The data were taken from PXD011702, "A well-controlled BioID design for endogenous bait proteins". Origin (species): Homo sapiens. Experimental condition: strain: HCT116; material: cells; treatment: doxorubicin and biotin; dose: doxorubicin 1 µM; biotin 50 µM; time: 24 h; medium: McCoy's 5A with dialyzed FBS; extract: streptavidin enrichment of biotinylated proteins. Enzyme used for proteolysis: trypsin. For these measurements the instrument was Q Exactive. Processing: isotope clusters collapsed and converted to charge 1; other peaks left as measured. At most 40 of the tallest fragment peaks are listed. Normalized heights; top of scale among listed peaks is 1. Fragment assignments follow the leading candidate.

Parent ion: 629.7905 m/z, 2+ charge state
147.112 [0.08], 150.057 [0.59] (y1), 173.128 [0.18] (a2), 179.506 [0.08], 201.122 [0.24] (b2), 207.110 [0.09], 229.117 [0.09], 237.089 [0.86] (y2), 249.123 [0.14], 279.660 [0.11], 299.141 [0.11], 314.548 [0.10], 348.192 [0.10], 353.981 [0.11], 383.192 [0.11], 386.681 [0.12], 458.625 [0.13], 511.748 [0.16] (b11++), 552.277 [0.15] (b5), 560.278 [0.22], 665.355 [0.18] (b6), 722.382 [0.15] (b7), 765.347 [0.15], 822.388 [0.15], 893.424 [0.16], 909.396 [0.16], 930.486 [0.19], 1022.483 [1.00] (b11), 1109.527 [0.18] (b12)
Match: LSVDHLGGGGESM - confident
Modified residues: none
Elemental formula: C51H83N15O20S
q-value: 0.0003
Protein match: Trinucleotide repeat-containing gene 6A protein (TNRC6A, Q8NDV7)
Order not shown by the fragments: L1-S2, V3-H5, G8-E11